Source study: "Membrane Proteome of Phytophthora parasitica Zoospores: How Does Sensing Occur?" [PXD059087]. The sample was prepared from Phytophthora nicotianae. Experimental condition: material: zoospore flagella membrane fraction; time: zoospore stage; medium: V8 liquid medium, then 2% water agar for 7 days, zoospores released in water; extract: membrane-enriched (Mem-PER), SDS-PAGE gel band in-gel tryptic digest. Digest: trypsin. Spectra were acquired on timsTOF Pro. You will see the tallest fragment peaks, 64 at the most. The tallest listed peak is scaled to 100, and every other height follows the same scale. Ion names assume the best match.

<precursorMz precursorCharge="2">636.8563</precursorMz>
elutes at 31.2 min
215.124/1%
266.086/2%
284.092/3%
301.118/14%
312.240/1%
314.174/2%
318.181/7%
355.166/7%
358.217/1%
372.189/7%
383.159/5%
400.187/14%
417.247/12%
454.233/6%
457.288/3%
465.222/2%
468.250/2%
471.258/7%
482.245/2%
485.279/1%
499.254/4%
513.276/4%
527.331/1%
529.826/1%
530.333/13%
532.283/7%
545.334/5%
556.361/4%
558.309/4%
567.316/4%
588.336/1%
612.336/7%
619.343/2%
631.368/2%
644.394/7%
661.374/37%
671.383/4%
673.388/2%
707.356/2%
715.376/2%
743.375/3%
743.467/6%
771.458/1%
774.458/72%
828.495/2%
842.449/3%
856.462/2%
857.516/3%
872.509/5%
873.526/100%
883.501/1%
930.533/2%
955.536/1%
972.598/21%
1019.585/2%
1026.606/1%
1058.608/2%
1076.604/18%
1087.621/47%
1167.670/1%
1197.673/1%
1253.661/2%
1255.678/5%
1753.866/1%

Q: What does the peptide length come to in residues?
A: The peptide has 12 residues.

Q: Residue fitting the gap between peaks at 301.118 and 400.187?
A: The two peaks differ by 99.069; this matches valine (V), residue mass 99.068.

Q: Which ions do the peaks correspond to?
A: 318.181 y3 +GNK; 417.247 y4 +V; 530.333 y5 +L; 661.374 y6 +M; 774.458 y7 +I; 873.526 y8 +V; 972.598 y9 +V; 1087.621 y10 +D; 301.118 b3 +GQD; 400.187 b4 +V; 499.254 b5 +V; 612.336 b6 +I; 743.375 b7 +M; 856.462 b8 +L; 955.536 b9 +V; 1197.673 y11-H2O; 284.092 b3-NH3; 383.159 b4-NH3; 372.189 a4; 471.258 a5; 314.174 internal-DVV; 358.217 internal-IML; 457.288 internal-VIML

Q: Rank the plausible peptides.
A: GQDVVIMLVGNK (high)